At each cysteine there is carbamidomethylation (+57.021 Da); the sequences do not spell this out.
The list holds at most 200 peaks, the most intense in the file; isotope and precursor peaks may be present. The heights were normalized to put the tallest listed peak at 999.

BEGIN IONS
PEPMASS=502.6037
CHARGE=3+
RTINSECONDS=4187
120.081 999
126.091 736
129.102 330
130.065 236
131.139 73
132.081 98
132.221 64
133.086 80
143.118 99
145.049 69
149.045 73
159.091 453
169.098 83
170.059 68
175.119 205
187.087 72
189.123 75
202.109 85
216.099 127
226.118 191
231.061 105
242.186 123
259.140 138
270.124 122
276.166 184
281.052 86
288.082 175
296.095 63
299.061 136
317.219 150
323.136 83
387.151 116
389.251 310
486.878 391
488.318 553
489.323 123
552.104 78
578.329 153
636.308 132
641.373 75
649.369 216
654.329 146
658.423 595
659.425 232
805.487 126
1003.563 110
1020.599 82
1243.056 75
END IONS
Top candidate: VDDGVNTFK[Acetyl]VLTR
Confidence in the match: 99%
PTMs: acetylation on K9; Elemental formula: C66H108N18O22; Monoisotopic mass: 1504.7886 Da; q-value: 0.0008; Protein: T-complex protein 1 subunit theta (CCT8, P50990); Species: Homo sapiens; Observed mass: 1504.789 Da; Termini: one end was not made by the enzyme; Stretches of unproven order: V1-G4, V5-T7
Annotated peaks:
| m/z | ion |
|---|---|
| 175.12 | y1 |
| 276.17 | y2 |
| 389.25 | y3 |
| 488.32 | y4 |
| 658.42 | y5 |
| 805.49 | y6 |
| 387.15 | b4 |
| 259.14 | y2-17 |
| 1003.56 | y8-17 |
| 288.08 | internal DDG |
| 120.08 | immonium F |
| 126.09 | immonium K(ac)-17 |
| 143.12 | immonium K(ac) |
| 489.32 | y4 isotope |
| 659.43 | y5 isotope |

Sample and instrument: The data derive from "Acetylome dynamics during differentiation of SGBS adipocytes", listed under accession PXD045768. Sample source (organism): Homo sapiens. The sample: strain: SGBS; material: differentiating adipocytes (cells); treatment: adipogenic differentiation; extract: acetyl-lysine immunoaffinity enriched peptides. Proteolysis was carried out with trypsin. Instrument = Q Exactive HF.